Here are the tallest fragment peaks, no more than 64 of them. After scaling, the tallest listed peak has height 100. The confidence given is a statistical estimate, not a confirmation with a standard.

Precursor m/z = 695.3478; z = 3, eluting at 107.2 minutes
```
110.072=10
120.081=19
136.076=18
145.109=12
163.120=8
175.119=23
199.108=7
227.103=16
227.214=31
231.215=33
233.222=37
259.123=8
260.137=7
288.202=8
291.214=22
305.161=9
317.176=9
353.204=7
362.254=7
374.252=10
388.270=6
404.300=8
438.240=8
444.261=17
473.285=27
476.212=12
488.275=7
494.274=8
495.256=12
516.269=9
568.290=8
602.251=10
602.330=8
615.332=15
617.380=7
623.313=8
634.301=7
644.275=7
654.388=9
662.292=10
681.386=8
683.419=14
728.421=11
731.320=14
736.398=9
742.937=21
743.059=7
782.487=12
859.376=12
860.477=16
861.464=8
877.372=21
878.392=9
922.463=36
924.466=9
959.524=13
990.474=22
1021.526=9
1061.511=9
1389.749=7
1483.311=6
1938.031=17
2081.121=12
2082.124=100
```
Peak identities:
120.081  immonium F
145.109  tag ion
175.119  y1
260.137  b1
305.161  y2-NH3
476.212  b3
568.290  y4
617.380  y5-CH4SO
634.301  a4
644.275  b4-H2O
662.292  b4
681.386  y5
731.320  b5-H2O
859.376  b6-H2O
877.372  b6
924.466  y7
990.474  b7
1061.511  b8
Matches:
1) [+144.1021]-DESWSQLAVNELVM[+15.9949]FR: 99%
PTMs: an iTRAQ 4-plex tag on the N-terminus and oxidation on M14 | Molecular formula: C89[13C]3H142N23[15N]O29S | Monoisotopic mass: 2083.0166 Da | Error: +2.4 ppm | Backbone bonds with an ion: 10 of 15 | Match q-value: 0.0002 | Order not fixed by the main ion series: E2-S3, S5-Q6, N10-E11, V13-F15

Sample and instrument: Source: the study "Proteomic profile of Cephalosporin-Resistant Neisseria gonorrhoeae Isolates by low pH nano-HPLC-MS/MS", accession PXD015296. Species: Neisseria gonorrhoeae. The study compares the whole-cell proteomes of three extended-spectrum cephalosporin-resistant Neisseria gonorrhoeae clinical isolates with the susceptible reference strain ATCC 49226 to explore resistance mechanisms. All four strains were labelled with iTRAQ 4plex, mixed, and fractionated by high-pH reversed-phase chromatography before low-pH nano-LC-MS/MS. Sample details: material: cells; medium: GC agar; time: 20 h growth; extract: whole-cell lysate, tryptic peptides; itraq channels: reference strain ATCC 49226 (114) and three cephalosporin-resistant clinical isolates (115, 116, 117). Digested with trypsin. The instrument used was Q Exactive.